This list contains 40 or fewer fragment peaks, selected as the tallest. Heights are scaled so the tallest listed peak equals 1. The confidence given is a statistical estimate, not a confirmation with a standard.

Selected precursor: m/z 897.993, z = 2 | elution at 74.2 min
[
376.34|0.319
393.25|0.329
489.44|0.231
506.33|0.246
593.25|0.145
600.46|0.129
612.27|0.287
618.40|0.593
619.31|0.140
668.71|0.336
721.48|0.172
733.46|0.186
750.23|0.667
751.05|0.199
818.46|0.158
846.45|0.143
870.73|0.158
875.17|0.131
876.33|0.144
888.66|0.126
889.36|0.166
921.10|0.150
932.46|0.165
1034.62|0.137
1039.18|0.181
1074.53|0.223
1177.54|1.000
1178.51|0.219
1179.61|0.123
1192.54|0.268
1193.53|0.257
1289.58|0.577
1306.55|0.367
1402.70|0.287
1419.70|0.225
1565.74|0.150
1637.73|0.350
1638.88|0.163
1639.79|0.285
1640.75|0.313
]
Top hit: [+229.1629]-YISQC[+125.0477]IDEIK[+229.1629] (very high)
Monoisotopic mass: 1793.9639 Da; Matched intensity: 55%; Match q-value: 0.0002; Measured neutral mass: 1793.971 Da
Peak annotations:
- y1, 376.34
- b1, 393.25
- y2, 489.44
- b2, 506.33
- b3, 593.25
- y3-18, 600.46
- y3, 618.40
- y3 13C, 619.31
- b4, 721.48
- y4, 733.46
- y5, 846.45
- b5-17, 932.46
- y6, 1074.53
- b7, 1177.54
- b7 13C, 1178.51
- y8, 1289.58
- b8, 1306.55
- y9, 1402.70
- b9, 1419.70

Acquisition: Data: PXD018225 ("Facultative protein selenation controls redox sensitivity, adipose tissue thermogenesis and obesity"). Material from Mus musculus was analysed. The protease used was trypsin. Fragmentation by CID; spectra measured on LTQ Orbitrap Velos. Low-resolution MS/MS; allow 0.5 m/z on fragment masses.